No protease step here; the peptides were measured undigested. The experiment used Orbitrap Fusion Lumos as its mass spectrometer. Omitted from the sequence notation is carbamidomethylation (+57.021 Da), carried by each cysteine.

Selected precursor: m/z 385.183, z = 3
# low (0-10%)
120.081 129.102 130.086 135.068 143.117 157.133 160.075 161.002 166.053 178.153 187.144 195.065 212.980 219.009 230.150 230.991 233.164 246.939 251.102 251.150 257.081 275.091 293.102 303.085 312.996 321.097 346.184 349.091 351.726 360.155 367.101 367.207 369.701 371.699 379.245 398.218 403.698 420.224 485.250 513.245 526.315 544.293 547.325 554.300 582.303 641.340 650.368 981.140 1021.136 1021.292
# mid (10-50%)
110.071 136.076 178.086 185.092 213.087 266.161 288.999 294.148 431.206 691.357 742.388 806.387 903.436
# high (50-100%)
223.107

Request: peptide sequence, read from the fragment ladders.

Precursor: m/z 385.183; charge: 3+; neutral mass: 1152.527 Da.

y fragments, read from the C-terminus, starting with one water and one proton (19.018):
y1 166.053: +147.035 = M(+15.99)
y2 294.148: +128.095 = K
y3 431.206: +137.058 = H
y4 544.293: +113.087 = L/I
y5 691.357: +147.064 = F
y6 806.387: +115.030 = D
y7 903.436: +97.049 = P
Last y ion to whole peptide (MH+): 250.10 = possibly S + Y

Sequence with mass gaps: <gap 250.10>PDFLHKM(+15.99). L = Leu or Ile.

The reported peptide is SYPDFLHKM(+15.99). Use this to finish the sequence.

250.10 = SY (calculated 250.095)
The whole peptide comes to 1152.527 Da, against 1152.527 measured.

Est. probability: 0.99
Identified fragments: 110.071 = immonium H, 120.081 = immonium F, 136.076 = immonium Y, 166.053 = y1+, 185.092 = internal-PD-CO, 213.087 = internal-PD, 223.107 = a2+, 230.150 = y2-CH4SO+, 251.102 = b2+, 251.150 = internal-LH, 266.161 = internal-HK, 294.148 = y2+, 346.184 = y5++, 360.155 = internal-PDF, 367.207 = y3-CH4SO+, 371.699 = y6-CH4SO++, 379.245 = internal-LHK, 398.218 = internal-FLH, 403.698 = y6++, 431.206 = y3+, 513.245 = internal-DFLH, 526.315 = internal-FLHK, 544.293 = y4+, 691.357 = y5+, 742.388 = y6-CH4SO+, 806.387 = y6+, 903.436 = y7+